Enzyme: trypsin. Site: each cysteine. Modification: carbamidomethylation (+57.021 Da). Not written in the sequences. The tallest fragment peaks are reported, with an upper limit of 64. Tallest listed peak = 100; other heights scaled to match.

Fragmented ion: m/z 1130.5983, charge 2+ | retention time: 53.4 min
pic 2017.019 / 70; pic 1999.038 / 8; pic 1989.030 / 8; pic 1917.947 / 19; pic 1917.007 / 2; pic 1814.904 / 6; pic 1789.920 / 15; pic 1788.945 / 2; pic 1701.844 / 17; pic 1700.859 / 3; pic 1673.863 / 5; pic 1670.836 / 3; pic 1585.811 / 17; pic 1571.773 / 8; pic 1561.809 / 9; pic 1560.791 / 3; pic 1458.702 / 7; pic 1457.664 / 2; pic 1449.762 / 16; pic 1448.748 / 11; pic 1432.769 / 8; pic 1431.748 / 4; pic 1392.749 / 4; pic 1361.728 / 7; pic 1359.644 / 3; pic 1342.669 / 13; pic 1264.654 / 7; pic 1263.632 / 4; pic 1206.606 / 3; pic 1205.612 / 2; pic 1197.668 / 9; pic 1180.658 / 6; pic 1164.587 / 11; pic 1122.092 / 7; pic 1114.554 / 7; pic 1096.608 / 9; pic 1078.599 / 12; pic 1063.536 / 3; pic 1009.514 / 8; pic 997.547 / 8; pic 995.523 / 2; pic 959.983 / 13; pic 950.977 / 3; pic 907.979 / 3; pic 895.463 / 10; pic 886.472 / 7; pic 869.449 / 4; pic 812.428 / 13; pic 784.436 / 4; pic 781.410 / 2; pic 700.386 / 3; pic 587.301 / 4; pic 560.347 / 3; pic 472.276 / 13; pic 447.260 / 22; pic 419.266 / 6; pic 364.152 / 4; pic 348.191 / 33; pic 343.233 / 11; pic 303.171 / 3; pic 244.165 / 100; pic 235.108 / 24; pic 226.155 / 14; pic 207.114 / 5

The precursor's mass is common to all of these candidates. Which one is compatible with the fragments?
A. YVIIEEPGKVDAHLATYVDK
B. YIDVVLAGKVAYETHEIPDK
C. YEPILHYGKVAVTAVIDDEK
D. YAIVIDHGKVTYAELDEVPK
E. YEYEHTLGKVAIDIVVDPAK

YAIVIDHGKVTYAELDEVPK, listed as D.

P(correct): 99%
What each peak is:
ion	m/z
a(2)	207.114
y(2)-H2O	226.155
b(2)	235.108
y(2)	244.165
y(3)	343.233
b(3)	348.191
internal-YAE	364.152
a(4)	419.266
b(4)	447.260
y(4)	472.276
b(5)	560.347
y(5)	587.301
y(6)	700.386
a(7)	784.436
b(7)	812.428
b(8)	869.449
b(17)-NH3++	950.977
b(9)	997.547
y(9)	1063.536
b(10)-H2O	1078.599
b(10)	1096.608
prec-NH3++	1122.092
y(10)	1164.587
b(11)-NH3	1180.658
b(11)	1197.668
y(11)	1263.632
b(13)	1431.748
y(13)	1448.748
y(13) isotope	1449.762
b(14)	1560.791
y(14)	1585.811
b(15)	1673.863
y(15)	1700.859
b(16)	1788.945
b(17)	1917.947
a(18)	1989.030
b(18)-H2O	1999.038
b(18)	2017.019